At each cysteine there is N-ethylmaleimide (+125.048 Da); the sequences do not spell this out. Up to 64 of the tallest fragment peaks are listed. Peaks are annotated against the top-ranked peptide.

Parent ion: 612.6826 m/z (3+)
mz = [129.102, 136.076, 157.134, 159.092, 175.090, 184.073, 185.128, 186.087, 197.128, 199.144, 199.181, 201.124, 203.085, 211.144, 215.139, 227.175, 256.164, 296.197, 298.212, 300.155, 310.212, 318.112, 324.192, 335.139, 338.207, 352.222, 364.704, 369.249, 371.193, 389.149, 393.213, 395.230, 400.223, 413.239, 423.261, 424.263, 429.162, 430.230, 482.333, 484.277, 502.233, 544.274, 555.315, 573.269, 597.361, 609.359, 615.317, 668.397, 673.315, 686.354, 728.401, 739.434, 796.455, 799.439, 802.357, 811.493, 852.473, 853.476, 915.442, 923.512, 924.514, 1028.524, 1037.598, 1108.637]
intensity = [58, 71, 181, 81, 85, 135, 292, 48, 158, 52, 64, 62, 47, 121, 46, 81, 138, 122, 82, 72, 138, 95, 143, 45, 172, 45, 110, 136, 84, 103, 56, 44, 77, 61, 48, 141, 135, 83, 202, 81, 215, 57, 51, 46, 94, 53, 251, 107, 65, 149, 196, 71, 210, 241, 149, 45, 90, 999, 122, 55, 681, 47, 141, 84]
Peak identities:
185.128: y1 +R(+10.01)
256.164: y2 +A
369.249: y3 +L
482.333: y4 +L
739.434: y6 +QE
796.455: y7 +G
853.476: y8 +G
924.514: y9 +A
1037.598: y10 +I
1108.637: y11 +A
203.085: b2 +MA
318.112: b3 +D
389.149: b4 +A
502.233: b5 +I
615.317: b6 +I
728.401: b7 +L
799.439: b8 +A
352.222: y3-NH3
175.090: a2
186.087: GQ internal
199.181: II-CO internal
227.175: II internal
298.212: AII internal
300.155: DAI internal
371.193: QEL internal
413.239: DAII internal
484.277: QELL internal
Sequence: MADAIILAIAGGQELLAR(+10.01)
P(correct): 99%
Molecular formula: C74[13C]6H140N18[15N]4O24S
Monoisotopic mass: 1835.0214 Da
Explained intensity: 58%
Bonds covered: 15 of 17
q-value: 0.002
Order taken from the database: M1-A2, Q13-E14

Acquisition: The protease here was trypsin. The instrument in this experiment was Q Exactive HF; ions were fragmented by HCD.